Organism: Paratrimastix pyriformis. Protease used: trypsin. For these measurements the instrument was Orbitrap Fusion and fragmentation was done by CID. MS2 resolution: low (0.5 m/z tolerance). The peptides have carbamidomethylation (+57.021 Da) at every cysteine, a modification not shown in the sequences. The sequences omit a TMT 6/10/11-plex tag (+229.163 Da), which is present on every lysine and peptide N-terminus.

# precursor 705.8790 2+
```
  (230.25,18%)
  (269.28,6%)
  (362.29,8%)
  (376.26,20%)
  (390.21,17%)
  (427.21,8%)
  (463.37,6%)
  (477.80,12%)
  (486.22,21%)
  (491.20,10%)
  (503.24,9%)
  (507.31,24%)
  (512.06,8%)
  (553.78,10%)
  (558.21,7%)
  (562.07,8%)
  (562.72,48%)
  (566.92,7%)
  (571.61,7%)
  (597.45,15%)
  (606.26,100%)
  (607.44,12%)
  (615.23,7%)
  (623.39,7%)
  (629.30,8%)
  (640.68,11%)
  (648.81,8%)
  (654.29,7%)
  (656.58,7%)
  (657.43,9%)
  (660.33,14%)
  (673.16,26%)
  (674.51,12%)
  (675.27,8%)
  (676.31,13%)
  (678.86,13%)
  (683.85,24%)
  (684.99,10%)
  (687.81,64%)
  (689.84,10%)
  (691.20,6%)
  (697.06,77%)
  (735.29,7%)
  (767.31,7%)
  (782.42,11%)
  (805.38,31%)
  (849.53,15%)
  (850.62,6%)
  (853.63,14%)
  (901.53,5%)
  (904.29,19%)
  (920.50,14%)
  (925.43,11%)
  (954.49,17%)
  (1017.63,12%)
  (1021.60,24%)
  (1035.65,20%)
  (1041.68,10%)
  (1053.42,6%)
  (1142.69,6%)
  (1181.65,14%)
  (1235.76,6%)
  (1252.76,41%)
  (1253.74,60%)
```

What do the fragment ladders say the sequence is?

A precursor at m/z 705.8790 with charge 2+ means a neutral mass of 1409.743 Da.

y ladder (C-terminus first), start = water + proton (19.018):
y1 376.26: +357.24 = K(+229.16)
y2 507.31: +131.05 = M
y3 606.26: +98.95 = V
y4 735.29: +129.03 = E
y5 849.53: +114.24 = N
y6 920.50: +70.97 = A
y7 1021.60: +101.10 = T
The last y ion falls 389.15 short of MH+, which corresponds to C(+57.02) with the terminal +229.16

Series: b; read from: N-terminus; start: a proton (1.007):
b1 390.21: +389.20 = C(+57.02) with the terminal +229.16
b2 491.20: +100.99 = T
b4 676.31: +185.11 = a gap consistent with A + N, or G + Q
b5 805.38: +129.07 = E
Remaining mass between the last b ion and MH+ - H2O: 587.36 = a gap (residues unknown)

CTANEVMK is the matched peptide, and its calculated mass is 1409.741 Da.

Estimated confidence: 0.99
Interpreted peaks: 606.26 -> y3, 697.06 -> precursor-H2O(2+), 805.38 -> b5, 507.31 -> y2, 1021.60 -> y7, 376.26 -> y1, 390.21 -> b1, 849.53 -> y5, 920.50 -> y6, 676.31 -> b4, 607.44 -> y3 isotope, 491.20 -> b2, 362.29 -> a1, 735.29 -> y4, 850.62 -> y5 isotope, 463.37 -> a2